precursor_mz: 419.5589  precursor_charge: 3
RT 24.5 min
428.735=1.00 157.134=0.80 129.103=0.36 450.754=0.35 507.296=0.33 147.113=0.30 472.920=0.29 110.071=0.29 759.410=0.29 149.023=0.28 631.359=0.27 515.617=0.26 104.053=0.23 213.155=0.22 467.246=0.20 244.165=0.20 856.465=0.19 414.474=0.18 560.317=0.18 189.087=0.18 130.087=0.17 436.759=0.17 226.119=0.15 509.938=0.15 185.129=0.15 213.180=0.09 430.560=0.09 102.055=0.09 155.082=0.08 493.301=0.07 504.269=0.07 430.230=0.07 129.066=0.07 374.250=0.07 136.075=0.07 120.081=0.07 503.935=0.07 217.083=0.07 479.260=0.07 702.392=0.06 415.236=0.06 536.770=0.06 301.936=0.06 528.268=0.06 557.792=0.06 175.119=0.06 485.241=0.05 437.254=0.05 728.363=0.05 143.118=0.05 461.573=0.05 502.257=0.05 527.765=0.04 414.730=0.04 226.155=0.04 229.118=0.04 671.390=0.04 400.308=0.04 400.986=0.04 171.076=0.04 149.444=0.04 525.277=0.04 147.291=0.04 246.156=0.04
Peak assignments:
y1 +K: 147.113
y3 +AR: 374.250
y5 +GE: 560.317
y6 +A: 631.359
y7 +A: 702.392
y8 +G: 759.410
y9 +P: 856.465
y9^2: 428.735
y10^2 +T: 479.260
y11^2 +D: 536.770
b2 +AL: 185.129
y1-18: 129.103
y1-17: 130.087
y11-18^2: 527.765
a2: 157.134
PGA internal: 226.119
imm(E): 102.055
y11-18^2 M+1: 528.268
Peptide: ALDTPGAAGEARK
Chance of being right: 99%
Molecular formula: C52H89N17O19
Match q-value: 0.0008
Protein: Probable cysteine--tRNA ligase, mitochondrial (Cars2, Q8BYM8)
Neutral mass: 1255.655 Da
Order not fixed by the main ion series: A1-L2, G9-E10, A11-R12

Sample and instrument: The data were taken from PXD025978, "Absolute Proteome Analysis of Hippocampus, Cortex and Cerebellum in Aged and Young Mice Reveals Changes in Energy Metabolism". Sample organism: Mus musculus. The sample: strain: C57BL/10J; extract: SDS lysate, MED FASP LysC and trypsin digest. The enzyme used for digestion was trypsin. Which instrument and fragmentation? Q Exactive HF and HCD.